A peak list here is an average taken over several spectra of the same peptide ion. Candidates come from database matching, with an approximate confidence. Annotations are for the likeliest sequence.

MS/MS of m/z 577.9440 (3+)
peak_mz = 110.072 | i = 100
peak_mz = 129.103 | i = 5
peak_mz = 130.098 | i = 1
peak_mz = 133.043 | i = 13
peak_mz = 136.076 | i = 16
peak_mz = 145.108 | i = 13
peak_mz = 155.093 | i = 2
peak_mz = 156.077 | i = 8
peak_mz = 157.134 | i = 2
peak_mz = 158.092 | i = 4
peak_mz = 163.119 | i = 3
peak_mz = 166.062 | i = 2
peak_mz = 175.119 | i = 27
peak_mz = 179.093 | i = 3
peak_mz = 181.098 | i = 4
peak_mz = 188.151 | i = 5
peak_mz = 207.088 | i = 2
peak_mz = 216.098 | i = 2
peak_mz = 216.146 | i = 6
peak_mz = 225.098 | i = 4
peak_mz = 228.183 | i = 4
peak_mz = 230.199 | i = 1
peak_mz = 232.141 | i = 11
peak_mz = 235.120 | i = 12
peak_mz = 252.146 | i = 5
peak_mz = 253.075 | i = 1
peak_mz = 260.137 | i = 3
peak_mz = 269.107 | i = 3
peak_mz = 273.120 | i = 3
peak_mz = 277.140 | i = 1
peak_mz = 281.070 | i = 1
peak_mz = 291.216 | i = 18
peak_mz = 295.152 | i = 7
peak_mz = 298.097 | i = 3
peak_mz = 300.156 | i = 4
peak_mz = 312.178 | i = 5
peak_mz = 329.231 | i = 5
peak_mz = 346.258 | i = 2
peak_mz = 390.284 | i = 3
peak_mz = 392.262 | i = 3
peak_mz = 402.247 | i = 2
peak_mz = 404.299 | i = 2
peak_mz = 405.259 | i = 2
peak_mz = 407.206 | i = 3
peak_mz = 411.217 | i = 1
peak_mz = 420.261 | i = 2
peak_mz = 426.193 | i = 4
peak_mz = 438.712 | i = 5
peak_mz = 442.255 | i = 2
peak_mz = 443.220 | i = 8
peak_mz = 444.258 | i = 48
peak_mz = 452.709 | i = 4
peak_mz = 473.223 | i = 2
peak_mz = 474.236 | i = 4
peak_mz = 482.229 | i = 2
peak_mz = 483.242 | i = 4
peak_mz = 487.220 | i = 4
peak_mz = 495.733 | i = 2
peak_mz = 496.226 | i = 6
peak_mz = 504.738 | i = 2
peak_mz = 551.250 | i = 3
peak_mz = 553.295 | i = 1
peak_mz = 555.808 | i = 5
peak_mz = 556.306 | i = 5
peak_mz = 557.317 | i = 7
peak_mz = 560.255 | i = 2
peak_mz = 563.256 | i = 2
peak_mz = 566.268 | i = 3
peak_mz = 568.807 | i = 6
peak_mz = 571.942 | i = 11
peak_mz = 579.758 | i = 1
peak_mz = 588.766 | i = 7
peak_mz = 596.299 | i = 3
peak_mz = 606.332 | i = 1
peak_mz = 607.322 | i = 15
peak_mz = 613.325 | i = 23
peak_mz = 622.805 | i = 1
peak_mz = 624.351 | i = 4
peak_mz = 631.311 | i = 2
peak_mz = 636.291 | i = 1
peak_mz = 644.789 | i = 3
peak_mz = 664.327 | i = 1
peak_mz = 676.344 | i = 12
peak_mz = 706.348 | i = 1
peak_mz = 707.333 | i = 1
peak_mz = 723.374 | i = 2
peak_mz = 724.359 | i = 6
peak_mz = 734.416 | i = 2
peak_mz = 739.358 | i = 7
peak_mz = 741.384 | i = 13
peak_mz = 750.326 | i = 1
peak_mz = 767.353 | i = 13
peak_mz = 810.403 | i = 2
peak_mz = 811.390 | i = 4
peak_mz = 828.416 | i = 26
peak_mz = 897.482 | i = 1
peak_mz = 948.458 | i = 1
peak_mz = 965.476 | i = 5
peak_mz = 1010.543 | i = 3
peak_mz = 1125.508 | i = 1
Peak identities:
110.072 Imm-H
133.043 Imm-C(cam)
136.076 Imm-Y
145.108 tag ion
158.092 y1-NH3
175.119 y1
188.151 a1
207.088 int. HS-H2O
216.098 int. SQ
216.146 b1
225.098 int. HS
269.107 int. MH
273.120 int. SQG
295.152 y2-NH3
298.097 int. C(cam)H
312.178 y2
329.231 b2
426.193 y3-NH3
443.220 y3
444.258 b3
452.709 b6(2+)
474.236 y8-H2O(2+)
483.242 y8(2+)
487.220 b7-H2O(2+)
496.226 b7(2+)
551.250 b8-H2O(2+)
556.306 y4
560.255 b8(2+)
563.256 y9(2+)
571.942 p-H2O(3+)
579.758 b9-H2O(2+)
588.766 b9(2+)
596.299 y5-NH3
607.322 b4
613.325 y5
644.789 y10(2+)
724.359 y6-NH3
739.358 a5
741.384 y6
750.326 y12-NH3(2+)
767.353 b5
810.403 y7-H2O
811.390 y7-NH3
828.416 y7
948.458 y8-NH3
965.476 y8
1125.508 y9
ID: (itraq4)-ALDYC(cam)HSQGIMHR
Conf.: confident, 99%
Modified residues: an iTRAQ 4-plex tag on the N-terminus and carbamidomethylation on C5
Molecular formula: C70[13C]3H114N23[15N]O21S2
Monoisotopic mass: 1730.8103 Da
Share of listed intensity explained: 71%

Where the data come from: Sample source (organism): Plasmodium falciparum. Which fragmentation method? HCD.